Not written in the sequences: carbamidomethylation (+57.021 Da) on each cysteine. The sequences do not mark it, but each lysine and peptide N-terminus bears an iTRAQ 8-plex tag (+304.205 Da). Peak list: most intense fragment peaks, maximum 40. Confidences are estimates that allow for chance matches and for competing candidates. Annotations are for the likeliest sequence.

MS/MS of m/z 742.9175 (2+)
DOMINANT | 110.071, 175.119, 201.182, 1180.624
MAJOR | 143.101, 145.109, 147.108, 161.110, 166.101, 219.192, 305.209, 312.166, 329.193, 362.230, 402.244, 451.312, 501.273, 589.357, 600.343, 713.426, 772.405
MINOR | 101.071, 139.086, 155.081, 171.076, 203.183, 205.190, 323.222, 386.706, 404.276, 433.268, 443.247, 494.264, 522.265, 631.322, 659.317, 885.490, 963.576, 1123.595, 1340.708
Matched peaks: y1 +R at 175.119, y3 +PG at 329.193, y5 +AT at 501.273, y6 +V at 600.343, y7 +L at 713.426, y9 +HL at 963.576, y10 +C at 1123.595, b1 +G at 362.230, b2 +C at 522.265, b3 +H at 659.317, b4 +L at 772.405, b5 +L at 885.490, b5^2 at 443.247, y3-17 at 312.166, a2 at 494.264, a3 at 631.322, PG internal at 155.081, imm. H at 110.071, whole tag at 305.209
Rank 1: GCHLLVATPGR
Conf.: 0.99
Runners-up: nothing close
Formula: C57[13C]7H109N20[15N]O17S
Precursor error: -2.1 ppm
Intensity explained: 48%
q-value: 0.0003
Observed mass: 1483.820 Da

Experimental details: Cleaved with trypsin. Analysis was carried out on Q Exactive.